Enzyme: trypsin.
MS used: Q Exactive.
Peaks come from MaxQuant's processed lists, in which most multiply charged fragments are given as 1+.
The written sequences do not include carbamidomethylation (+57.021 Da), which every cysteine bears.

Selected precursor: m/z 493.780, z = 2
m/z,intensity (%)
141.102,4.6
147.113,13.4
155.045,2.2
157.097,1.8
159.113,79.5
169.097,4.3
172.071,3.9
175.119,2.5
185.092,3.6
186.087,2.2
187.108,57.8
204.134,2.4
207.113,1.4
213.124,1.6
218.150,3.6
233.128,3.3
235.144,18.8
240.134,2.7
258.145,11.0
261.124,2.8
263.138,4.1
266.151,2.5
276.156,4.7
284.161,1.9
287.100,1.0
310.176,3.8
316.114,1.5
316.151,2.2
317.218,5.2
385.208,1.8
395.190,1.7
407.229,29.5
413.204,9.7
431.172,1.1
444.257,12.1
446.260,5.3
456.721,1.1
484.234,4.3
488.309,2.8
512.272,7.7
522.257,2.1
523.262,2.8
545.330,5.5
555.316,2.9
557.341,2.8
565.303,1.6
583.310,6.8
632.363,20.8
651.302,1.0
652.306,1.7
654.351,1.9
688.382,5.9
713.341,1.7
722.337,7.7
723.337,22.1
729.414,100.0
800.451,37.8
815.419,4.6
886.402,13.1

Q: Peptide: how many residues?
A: Residues: 10.

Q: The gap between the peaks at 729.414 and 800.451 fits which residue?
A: gap=71.037; residue=alanine (A); residue mass=71.037

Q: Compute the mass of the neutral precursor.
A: The neutral mass is 985.545 Da, from (m/z − 1.00728) × 2.

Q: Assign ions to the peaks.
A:
  147.113 y1
  218.150 y2
  317.218 y3
  446.260 y4
  545.330 y5
  632.363 y6
  729.414 y7
  800.451 y8
  187.108 b2
  258.145 b3
  169.097 b2-H2O
  240.134 b3-H2O
  159.113 a2
  157.097 internal-PS-CO
  185.092 internal-PS
  266.151 internal-PSV-H2O
  284.161 internal-PSV
  316.151 internal-SVE
  413.204 internal-PSVE
  512.272 internal-PSVEV
  583.310 internal-PSVEVA

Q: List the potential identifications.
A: SVAPSVEVAK (prob. 99%)

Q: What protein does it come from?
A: Ribosomal L1 domain-containing protein (CELE_F53F4.11, Q20720), residues 121 to 130.

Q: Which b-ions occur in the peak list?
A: b2 and b3.

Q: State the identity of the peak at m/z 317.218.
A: The annotation at m/z 317.218 is y3, which stands for the last 3 residues (VAK), charge 1+.